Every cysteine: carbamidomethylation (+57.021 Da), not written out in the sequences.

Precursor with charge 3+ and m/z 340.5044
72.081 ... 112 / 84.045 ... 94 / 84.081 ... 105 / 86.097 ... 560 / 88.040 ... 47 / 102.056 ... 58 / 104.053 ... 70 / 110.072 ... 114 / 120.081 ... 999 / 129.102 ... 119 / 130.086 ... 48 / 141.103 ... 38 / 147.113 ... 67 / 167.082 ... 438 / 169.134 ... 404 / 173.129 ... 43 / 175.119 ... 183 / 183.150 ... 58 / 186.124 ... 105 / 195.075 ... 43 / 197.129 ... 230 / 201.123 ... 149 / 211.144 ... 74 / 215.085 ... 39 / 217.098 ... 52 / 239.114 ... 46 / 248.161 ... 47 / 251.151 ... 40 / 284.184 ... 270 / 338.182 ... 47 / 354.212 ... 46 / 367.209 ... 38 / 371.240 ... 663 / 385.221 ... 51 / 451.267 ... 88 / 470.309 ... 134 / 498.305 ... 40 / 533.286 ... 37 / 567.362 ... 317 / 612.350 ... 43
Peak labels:
y1: 147.113
y2: 248.161
y3: 385.221
y4: 498.305
y5: 612.350
y1-H2O: 129.102
y1-NH3: 130.086
y3-H2O: 367.209
a1: 102.056
Imm-E-H2O: 84.045
Imm-K-NH3: 84.081
Imm-L/I: 86.097
Imm-M: 104.053
Imm-H: 110.072
Imm-F: 120.081
Leading candidate: EMFNLHTK (99%)
Modified residues: none | Formula: C45H70N12O13S | Mass error: +0.8 ppm | Bond coverage: 5 of 7 | Taxon: Caenorhabditis elegans | Observed mass: 1018.491 Da | Order not fixed by the main ion series: E1-F3

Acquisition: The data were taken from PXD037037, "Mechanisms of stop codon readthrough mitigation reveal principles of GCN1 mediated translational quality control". The study covers Caenorhabditis elegans and Homo sapiens. For digestion, trypsin was used. Which instrument and fragmentation? Q Exactive HF and HCD.